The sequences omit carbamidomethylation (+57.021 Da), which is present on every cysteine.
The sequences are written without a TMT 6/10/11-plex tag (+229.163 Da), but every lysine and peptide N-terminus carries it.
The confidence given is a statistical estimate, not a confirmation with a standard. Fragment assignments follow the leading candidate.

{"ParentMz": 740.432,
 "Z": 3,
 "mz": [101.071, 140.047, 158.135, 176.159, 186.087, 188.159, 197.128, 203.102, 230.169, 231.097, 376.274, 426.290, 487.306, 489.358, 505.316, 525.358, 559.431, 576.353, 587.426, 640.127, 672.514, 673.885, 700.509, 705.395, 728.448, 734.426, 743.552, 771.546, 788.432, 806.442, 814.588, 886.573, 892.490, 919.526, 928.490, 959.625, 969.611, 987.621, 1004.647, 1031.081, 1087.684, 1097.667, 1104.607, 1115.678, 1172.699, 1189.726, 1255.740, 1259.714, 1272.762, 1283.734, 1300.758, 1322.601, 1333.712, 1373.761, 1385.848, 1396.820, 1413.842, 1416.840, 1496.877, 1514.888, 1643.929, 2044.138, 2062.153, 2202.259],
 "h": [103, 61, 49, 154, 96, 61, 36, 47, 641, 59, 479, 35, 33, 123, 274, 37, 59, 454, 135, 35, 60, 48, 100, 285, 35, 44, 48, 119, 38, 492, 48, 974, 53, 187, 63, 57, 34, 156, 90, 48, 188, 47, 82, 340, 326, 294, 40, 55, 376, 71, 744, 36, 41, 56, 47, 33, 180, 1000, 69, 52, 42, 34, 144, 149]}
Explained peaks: 101.071 -> immonium Q, 186.087 -> QG internal, 203.102 -> TE-CO internal, 230.169 -> cleaved tag, 231.097 -> TE internal, 376.274 -> y1, 487.306 -> y2-H2O, 505.316 -> y2, 559.431 -> a1, 576.353 -> y3, 587.426 -> b1, 672.514 -> a2, 700.509 -> b2, 705.395 -> y4, 734.426 -> prec-H2O(3+), 743.552 -> a3, 771.546 -> b3, 788.432 -> y5-H2O, 806.442 -> y5, 886.573 -> b4, 919.526 -> y6, 959.625 -> a5, 969.611 -> b5-H2O, 987.621 -> b5, 1087.684 -> a6, 1097.667 -> b6-H2O, 1104.607 -> y8, 1115.678 -> b6, 1172.699 -> b7, 1272.762 -> a8, 1283.734 -> b8-NH3, 1300.758 -> b8, 1333.712 -> y10, 1385.848 -> a9, 1396.820 -> b9-NH3, 1413.842 -> b9, 1496.877 -> b10-H2O, 1514.888 -> b10, 1643.929 -> b11
Top hit: KLADTQGQLTEAEK (almost certain)
PTMs: only the fixed ones
Chemical formula: C88[13C]12H170N21[15N]3O31
Monoisotopic mass: 2218.2777 Da
Share of listed intensity explained: 73%
Bonds covered: 13 of 13
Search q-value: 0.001
Protein match: Tropomyosin (NEMVEDRAFT_v1g237239, Q6S5G5)
Taxon: Nematostella vectensis

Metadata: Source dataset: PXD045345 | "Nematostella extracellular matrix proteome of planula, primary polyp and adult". Origin (species): Nematostella vectensis. Sample details: material: decellularized mesoglea (extracellular matrix). Protein cleavage by trypsin. Spectra were acquired on Q Exactive.